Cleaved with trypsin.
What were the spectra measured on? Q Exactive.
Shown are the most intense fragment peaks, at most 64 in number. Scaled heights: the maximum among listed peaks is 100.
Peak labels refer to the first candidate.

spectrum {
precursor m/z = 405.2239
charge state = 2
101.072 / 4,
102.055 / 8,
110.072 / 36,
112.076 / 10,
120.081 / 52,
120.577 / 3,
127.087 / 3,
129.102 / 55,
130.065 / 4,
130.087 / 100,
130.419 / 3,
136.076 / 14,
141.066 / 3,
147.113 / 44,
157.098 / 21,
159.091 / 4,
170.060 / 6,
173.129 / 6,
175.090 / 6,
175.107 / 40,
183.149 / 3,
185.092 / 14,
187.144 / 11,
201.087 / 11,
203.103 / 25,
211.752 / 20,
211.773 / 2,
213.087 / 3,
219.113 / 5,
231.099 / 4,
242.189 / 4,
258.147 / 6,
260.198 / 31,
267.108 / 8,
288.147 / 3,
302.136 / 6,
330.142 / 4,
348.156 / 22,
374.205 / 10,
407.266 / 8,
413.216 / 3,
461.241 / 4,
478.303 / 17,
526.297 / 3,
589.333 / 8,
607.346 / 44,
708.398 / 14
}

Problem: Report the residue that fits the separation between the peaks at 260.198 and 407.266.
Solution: The spacing comes out at 147.068. That corresponds to phenylalanine (F), residue mass 147.068.

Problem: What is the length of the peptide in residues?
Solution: The peptide has 7 residues.

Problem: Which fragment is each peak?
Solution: 102.06 (imm. E) | 120.08 (imm. F) | 129.10 (y1-H2O) | 130.09 (y1-NH3) | 147.11 (y1) | 175.11 (a2) | 185.09 (b2-H2O) | 201.09 (internal EA) | 203.10 (b2) | 213.09 (internal TE-H2O) | 219.11 (internal AF) | 231.10 (internal TE) | 242.19 (y2-H2O) | 260.20 (y2) | 302.14 (internal TEA) | 348.16 (internal EAF) | 407.27 (y3) | 461.24 (internal EAFL) | 478.30 (y4) | 589.33 (y5-H2O) | 607.35 (y5) | 708.40 (y6)

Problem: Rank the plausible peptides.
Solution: TTEAFLK (0.99)

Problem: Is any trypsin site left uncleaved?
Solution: No missed cleavages.

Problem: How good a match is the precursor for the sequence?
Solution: The m/z calculates to 405.2238, so the error is +0.2 ppm.